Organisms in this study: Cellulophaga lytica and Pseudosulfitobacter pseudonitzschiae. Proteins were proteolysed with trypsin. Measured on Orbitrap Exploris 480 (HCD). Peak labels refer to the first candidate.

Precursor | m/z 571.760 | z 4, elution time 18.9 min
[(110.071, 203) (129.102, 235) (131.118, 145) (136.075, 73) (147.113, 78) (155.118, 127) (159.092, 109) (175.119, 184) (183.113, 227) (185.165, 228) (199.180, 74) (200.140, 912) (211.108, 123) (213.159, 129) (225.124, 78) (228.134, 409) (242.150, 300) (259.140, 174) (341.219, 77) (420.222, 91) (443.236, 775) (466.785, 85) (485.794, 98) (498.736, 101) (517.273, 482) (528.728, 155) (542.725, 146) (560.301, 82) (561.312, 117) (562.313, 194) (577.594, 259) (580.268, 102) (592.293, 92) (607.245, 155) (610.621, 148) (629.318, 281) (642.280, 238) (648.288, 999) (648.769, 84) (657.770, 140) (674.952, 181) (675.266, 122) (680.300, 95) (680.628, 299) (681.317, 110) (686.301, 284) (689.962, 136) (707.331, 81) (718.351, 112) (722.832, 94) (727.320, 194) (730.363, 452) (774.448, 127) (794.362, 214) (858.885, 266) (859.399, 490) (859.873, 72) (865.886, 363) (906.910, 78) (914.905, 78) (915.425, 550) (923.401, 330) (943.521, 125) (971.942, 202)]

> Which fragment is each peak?
175.119 y(1) +R
443.236 y(4) +PNG
629.318 y(5) +W
730.363 y(6) +T
859.399 y(7) +E
580.268 y(9)++ +YH
865.886 y(14)++
577.594 y(14)+++
923.401 y(15)++ +D
648.288 y(16)+++ +P
686.301 y(17)+++ +N
228.134 b(2) +NL
211.108 b(2)-NH3
200.140 a(2)
110.071 immonium H
136.075 immonium Y
159.092 immonium W

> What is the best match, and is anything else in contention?
1. NLNPDGNDREYHETWPNGR, 0.99